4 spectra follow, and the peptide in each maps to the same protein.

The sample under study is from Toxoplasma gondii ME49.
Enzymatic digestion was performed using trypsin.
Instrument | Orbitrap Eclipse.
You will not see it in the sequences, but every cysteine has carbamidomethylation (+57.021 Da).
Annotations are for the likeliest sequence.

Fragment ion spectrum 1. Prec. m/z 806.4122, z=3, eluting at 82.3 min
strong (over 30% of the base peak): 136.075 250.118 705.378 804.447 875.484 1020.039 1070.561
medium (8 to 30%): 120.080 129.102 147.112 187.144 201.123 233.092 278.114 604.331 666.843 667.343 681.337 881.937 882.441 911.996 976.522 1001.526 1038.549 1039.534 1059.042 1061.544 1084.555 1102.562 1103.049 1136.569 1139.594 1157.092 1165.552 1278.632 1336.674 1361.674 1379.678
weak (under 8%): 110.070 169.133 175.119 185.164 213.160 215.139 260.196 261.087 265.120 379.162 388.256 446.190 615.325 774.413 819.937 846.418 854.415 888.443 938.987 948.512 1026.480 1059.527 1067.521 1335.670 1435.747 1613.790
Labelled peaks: 147.112 y1 +K, 260.196 y2 +I, 388.256 y3 +Q, 604.331 y5 +SE, 705.378 y6 +T, 804.447 y7 +V, 875.484 y8 +A, 1038.549 y9 +Y, 1139.594 y10 +T, 819.937 y14²⁺, 911.996 y16²⁺ +AL, 976.522 y17²⁺ +E, 1020.039 y18²⁺ +S, 1070.561 y19²⁺ +T, 278.114 b2 +NY, 379.162 b3 +T, 1165.552 b10, 1278.632 b11 +L, 1379.678 b12 +T, 1613.790 b14 +YA, 129.102 y1-H2O, 261.087 b2-NH3, 1361.674 b12-H2O, 681.337 b12-H2O²⁺, 250.118 a2, 187.144 int(LT-CO), 201.123 int(VT), 215.139 int(LT), 265.120 int(YT), 446.190 int(TSEQ), 136.075 imm(Y)
Top hit: NYTSEALRTELTYAVTSEQIK
Probability correct: 99%

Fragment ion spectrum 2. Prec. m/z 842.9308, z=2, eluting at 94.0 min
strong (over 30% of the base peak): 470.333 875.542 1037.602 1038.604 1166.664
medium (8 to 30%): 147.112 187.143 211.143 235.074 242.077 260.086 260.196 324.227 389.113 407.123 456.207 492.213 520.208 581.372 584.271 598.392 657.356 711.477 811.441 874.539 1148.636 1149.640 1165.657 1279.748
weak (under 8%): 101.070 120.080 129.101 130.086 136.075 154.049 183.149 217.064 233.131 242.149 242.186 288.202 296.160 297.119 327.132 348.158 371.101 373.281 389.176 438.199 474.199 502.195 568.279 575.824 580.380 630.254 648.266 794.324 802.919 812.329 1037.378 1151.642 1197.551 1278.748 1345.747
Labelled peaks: 147.112 y1 +K, 260.196 y2 +L, 373.281 y3 +L, 470.333 y4 +P, 598.392 y5 +Q, 711.477 y6 +L, 874.539 y7 +Y, 1037.602 y8 +Y, 1165.657 y9 +Q, 1278.748 y10 +L, 260.086 b3 +GDS, 407.123 b4 +M(ox), 520.208 b5 +L, 648.266 b6 +Q, 129.101 y1-H2O, 130.086 y1-NH3, 242.186 y2-H2O, 1148.636 y9-NH3, 242.077 b3-H2O, 389.113 b4-H2O, 456.207 b5-CH4SO, 502.195 b5-H2O, 584.271 b6-CH4SO, 630.254 b6-H2O, 492.213 a5, 183.149 int(PL-CO), 211.143 int(PL), 217.064 int(SM(ox)-H2O), 235.074 int(SM(ox)), 242.149 int(LQ), 324.227 int(PLL), 327.132 int(YY), 348.158 int(SM(ox)L), 568.279 int(LQYY), 101.070 imm(Q), 136.075 imm(Y)
Top hit: GDSM(ox)LQYYLQPLLK
Probability correct: 90%

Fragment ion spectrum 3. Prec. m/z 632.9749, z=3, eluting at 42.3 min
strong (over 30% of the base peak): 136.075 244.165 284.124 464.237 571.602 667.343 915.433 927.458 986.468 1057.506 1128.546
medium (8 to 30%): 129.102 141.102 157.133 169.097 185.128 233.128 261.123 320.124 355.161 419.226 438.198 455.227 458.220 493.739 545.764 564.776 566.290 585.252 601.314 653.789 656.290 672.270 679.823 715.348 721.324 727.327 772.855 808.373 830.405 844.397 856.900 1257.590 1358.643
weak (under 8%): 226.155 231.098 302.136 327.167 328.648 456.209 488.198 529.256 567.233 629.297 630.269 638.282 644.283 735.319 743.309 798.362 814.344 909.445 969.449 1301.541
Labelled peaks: 244.165 y2 +PK, 601.314 y5 +HGY, 715.348 y6 +N, 844.397 y7 +E, 915.433 y8 +A, 458.220 y8²⁺, 986.468 y9 +A, 493.739 y9²⁺, 1057.506 y10 +A, 529.256 y10²⁺, 1128.546 y11 +A, 564.776 y11²⁺, 1257.590 y12 +E, 629.297 y12²⁺, 1358.643 y13 +T, 679.823 y13²⁺, 772.855 y15²⁺ +DA, 808.373 y16²⁺ +A, 856.900 y17²⁺ +P, 571.602 y17³⁺, 185.128 b2 +LA, 129.102 y1-H2O, 226.155 y2-H2O, 969.449 y9-NH3, 157.133 a2, 141.102 int(AP-CO), 169.097 int(AP), 231.098 int(TE), 233.128 int(YP-CO), 261.123 int(YP), 284.124 int(PAD), 302.136 int(ATE), 355.161 int(APAD), 456.209 int(PADAT), 585.252 int(PADATE), 136.075 imm(Y)
Top hit: LAPADATEAAAAENHGYPK
Probability correct: 99%

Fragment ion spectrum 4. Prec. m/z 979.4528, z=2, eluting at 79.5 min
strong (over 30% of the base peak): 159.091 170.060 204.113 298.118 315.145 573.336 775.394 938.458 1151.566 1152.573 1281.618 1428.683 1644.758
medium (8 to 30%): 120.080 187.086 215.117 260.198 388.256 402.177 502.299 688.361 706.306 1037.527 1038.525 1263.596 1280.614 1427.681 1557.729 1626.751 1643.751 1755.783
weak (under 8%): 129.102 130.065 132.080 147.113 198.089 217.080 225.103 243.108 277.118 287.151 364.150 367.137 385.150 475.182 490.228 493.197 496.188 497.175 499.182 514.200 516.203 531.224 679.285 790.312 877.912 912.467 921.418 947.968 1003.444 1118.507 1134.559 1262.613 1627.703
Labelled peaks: 147.113 y1 +K, 260.198 y2 +L, 388.256 y4 +GA, 502.299 y5 +N, 573.336 y6 +A, 688.361 y7 +D, 775.394 y8 +S, 938.458 y9 +Y, 1037.527 y10 +V, 1151.566 y11 +N, 1280.614 y12 +E, 1427.681 y13 +F, 1643.751 y15 +SE, 315.145 b2 +WQ, 402.177 b3 +S, 531.224 b4 +E, 129.102 y1-H2O, 1262.613 y12-H2O, 1263.596 y12-NH3, 298.118 b2-NH3, 385.150 b3-NH3, 790.312 b6-NH3, 287.151 a2, 217.080 int(SE), 243.108 int(ANG), 277.118 int(EF), 364.150 int(SEF), 490.228 int(FENV), 493.197 int(SEFE), 120.080 imm(F), 159.091 imm(W), 1038.525 y10+i, 1152.573 y11+i
Top hit: WQSEFENVYSDANGALK
Probability correct: 99%

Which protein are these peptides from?
acid phosphatase (GAP50, A0A125YT84).

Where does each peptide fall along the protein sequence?
WQSEFENVYSDANGALK (105-121), NYTSEALRTELTYAVTSEQIK (136-156), LAPADATEAAAAENHGYPK (160-178), GDSMLQYYLQPLLK (267-280).

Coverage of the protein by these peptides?
71/431 residues (16%).